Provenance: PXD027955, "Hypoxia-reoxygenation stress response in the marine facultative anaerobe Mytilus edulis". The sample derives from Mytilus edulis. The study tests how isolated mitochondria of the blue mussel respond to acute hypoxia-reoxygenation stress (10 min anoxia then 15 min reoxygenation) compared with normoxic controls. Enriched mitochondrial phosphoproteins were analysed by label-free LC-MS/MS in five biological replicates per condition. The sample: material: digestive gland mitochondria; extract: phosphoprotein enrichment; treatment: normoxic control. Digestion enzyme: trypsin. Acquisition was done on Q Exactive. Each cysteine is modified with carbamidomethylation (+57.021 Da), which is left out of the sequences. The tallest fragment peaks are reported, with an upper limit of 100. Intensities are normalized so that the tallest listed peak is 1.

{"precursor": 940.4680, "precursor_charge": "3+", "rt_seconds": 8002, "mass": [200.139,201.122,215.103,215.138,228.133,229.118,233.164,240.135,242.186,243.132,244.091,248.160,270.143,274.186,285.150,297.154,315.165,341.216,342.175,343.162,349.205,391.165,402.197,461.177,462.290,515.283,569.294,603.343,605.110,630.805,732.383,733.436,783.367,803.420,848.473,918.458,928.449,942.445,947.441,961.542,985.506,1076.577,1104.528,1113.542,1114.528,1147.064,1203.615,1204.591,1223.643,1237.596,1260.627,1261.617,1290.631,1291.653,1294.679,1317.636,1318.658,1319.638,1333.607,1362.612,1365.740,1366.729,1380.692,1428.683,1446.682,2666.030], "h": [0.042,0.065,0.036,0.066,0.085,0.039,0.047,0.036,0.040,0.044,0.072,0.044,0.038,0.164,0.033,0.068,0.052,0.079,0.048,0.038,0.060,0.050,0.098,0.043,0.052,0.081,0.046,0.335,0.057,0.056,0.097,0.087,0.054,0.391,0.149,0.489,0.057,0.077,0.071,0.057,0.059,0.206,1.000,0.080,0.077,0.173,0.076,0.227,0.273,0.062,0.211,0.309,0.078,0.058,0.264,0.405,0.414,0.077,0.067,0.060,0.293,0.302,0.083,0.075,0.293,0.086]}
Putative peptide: IKDLNSQADQFIEGGVWDAESLEVR [0.99]
PTMs: none | Molecular formula: C123H191N33O43 | Calculated mass: 2818.3774 Da | Cleavages seen: 13 of 24 | Source protein: SPTA (MEDL_68691, A0A8S3VPY6) | Residues: 1599-1623 | Species: Mytilus edulis
Fragment annotation: 200.14: internal-LN-CO, 201.12: internal-SL, 215.14: internal-IE-CO, 228.13: internal-LN, 229.12: internal-DL, 242.19: b2+, 243.13: internal-IE, 244.09: internal-DQ, 274.19: y2+, 297.15: internal-LNS-H2O, 315.17: internal-LNS, 343.16: internal-DLN, 603.34: y5+, 630.81: b11++, 732.38: y6+, 803.42: y7+, 918.46: y8+, 985.51: b9+, 1104.53: y9+, 1113.54: b10+, 1203.62: y10+, 1260.63: b11+, 1317.64: y12+, 1428.68: y13-H2O+, 1446.68: y13+